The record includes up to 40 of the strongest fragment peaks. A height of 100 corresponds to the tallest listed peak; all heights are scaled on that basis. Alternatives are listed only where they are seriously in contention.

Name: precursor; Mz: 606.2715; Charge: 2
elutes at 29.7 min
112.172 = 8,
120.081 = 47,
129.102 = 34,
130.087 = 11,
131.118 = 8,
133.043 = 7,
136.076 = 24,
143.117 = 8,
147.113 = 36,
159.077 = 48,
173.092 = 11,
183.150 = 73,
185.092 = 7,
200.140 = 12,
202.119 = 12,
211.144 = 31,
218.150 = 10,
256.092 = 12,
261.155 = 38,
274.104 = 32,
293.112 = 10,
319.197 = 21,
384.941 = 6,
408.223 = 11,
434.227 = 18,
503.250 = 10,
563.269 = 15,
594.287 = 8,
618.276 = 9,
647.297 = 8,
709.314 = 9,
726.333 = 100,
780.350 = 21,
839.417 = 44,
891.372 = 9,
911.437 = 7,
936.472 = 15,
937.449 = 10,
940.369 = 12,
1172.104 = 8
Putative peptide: ASLC(cam)ADGENFK
Conf.: confident, 99%
Elemental formula: C50H78N14O19S
Calculated monoisotopic mass: 1210.5288 Da
Backbone bonds with an ion: 6 of 10
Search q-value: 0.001
Source protein: EF-hand domain-containing protein (TPE_0511, S5ZK95)
Protein positions: 248-258
Residues whose order the peaks leave open: A1-S2, L3-C4, G7-E8, N9-F10
Annotation:
immonium F	120.08
y1-H2O	129.10
y1-NH3	130.09
immonium C(cam)	133.04
y1	147.11
b2	159.08
y3	408.22
y5	594.29
y6	709.31
y7	780.35
Probable co-eluting peptide: TGDPLYEDTAK/2 at m/z 605.29, with y2 218.15, b3 274.10, y3 319.20, y4 434.23, y5 563.27, b6 647.30, y6 726.33, y7 839.42, b8 891.37, y8 936.47

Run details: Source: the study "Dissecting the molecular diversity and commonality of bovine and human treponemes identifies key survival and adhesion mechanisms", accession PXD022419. Sample details: organism: Treponema pedis; material: cell pellet. Enzyme used for proteolysis: trypsin. For these measurements the instrument was Q Exactive.